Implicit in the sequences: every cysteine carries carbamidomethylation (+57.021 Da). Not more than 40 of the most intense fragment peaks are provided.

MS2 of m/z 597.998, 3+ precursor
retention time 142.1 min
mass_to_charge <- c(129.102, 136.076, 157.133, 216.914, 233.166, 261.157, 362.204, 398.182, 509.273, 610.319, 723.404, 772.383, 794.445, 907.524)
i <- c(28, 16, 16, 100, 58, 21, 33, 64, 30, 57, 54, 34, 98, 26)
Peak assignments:
794.445  y7+
398.182  internal-NPW
233.166  a2+
610.319  y5+
723.404  y6+
772.383  b6+
362.204  y3+
509.273  y4+
129.102  y1-H2O+
907.524  y8+
261.157  b2+
Top hit: FINPWNILAITFTNK
Reliability: 99%
Modifications: none
Calculated mass: 1790.9719 Da
Matched intensity: 79%
Bond coverage: 8 of 14
Protein: ATP-dependent DNA helicase (pcrA, A0AAX1K3J8)
Residues: 49-63
Organism: Streptococcus mutans

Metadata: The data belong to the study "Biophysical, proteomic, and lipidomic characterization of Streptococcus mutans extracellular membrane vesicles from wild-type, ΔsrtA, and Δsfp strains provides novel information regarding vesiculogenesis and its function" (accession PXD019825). The sample was obtained from Streptococcus mutans serotype C. Experimental condition: material: cytoplasmic membrane; medium: Terleckyj defined medium; genotype: srtA deletion. Protease for the digest: trypsin. The experiment used Q Exactive HF as its mass spectrometer.